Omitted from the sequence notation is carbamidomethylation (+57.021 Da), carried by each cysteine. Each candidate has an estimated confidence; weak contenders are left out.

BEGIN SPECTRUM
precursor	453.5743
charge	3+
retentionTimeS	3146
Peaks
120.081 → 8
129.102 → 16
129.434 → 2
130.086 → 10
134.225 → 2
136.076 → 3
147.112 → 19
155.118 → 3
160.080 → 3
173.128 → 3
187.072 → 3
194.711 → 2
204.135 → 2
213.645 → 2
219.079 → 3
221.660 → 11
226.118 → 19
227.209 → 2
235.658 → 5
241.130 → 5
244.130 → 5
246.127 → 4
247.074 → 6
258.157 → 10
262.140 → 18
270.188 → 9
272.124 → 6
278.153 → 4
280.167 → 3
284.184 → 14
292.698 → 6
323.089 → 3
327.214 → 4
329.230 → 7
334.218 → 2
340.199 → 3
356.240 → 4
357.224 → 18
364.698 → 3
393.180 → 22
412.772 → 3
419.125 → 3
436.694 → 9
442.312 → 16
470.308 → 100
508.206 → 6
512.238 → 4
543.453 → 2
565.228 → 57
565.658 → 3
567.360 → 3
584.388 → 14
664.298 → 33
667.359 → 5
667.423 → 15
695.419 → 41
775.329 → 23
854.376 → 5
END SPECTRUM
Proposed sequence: TRVLPQVGDMDK (almost certain)
Monoisotopic mass: 1357.7024 Da
Precursor error: -1.0 ppm
Intensity explained: 80%
Cleavages seen: 10 of 11
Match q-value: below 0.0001
Protein: Inner centromere protein A isoform X1 (LOC113502905, A0A7E5WIE1)
Residues: 399-410
Taxon: Trichoplusia ni
Precursor neutral mass: 1357.701 Da
Matched peaks: 147.112: y1; 262.140: y2; 393.180: y3; 508.206: y4; 565.228: y5; 664.298: y6; 258.157: b2; 357.224: b3; 470.308: b4; 235.658: b4 2+; 567.360: b5; 284.184: b5 2+; 695.419: b6; 129.102: y1-H2O; 130.086: y1-NH3; 244.130: y2-H2O; 775.329: y7-NH3; 436.694: y8-NH3 2+; 241.130: b2-NH3; 340.199: b3-NH3; 329.230: a3; 442.312: a4; 667.423: a6; 219.079: DM-CO internal; 226.118: PQ internal; 247.074: DM internal; 272.124: VGD internal; 419.125: GDMD internal

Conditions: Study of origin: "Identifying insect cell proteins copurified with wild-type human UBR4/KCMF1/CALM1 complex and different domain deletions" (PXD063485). Organism(s): Trichoplusia ni. Proteins were proteolysed with trypsin. The instrument in this experiment was Orbitrap Exploris 480; ions were fragmented by HCD.